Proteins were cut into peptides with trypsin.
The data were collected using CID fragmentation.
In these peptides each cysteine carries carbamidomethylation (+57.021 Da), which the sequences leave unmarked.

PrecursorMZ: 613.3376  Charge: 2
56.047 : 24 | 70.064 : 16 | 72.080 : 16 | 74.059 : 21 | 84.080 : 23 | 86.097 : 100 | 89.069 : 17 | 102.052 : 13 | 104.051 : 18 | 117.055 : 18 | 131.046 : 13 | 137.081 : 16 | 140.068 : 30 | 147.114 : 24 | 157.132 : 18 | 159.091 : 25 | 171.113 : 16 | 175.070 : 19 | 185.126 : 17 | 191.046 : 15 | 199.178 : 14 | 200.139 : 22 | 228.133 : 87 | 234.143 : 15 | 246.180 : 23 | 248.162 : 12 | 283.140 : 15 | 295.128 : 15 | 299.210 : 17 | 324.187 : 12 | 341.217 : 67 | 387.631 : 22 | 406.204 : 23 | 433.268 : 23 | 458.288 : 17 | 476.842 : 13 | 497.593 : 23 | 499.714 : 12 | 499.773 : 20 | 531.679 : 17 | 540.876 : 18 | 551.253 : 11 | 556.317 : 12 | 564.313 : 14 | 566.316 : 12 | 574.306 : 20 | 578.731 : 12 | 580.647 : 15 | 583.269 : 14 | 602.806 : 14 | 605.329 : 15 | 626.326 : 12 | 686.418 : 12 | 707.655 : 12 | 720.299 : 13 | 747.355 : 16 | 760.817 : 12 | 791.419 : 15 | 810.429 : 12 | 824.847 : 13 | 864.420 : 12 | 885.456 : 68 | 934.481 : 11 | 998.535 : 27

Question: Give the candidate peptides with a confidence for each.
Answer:
1. (+43.01)-ALLGNNPAWVK, 0.85
2. other, 0.15

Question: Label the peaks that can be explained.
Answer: 147.114 y1 | 246.180 y2 | 885.456 y8 | 998.535 y9 | 499.773 y9²⁺ | 556.317 y10²⁺ | 228.133 b2 | 341.217 b3 | 626.326 b6 | 406.204 y7-NH3²⁺ | 200.139 a2 | 171.113 internal LG | 283.140 internal NPA | 70.064 immonium P | 72.080 immonium V | 84.080 immonium K-NH3 | 86.097 immonium L/I | 159.091 immonium W

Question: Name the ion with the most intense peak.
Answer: For m/z 86.097, the assignment is immonium L/I: the immonium ion of leucine or isoleucine.

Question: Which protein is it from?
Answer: dolichyl-phosphooligosaccharide-protein glycotransferase (stt3, I3R4Y8), residues 873 to 883.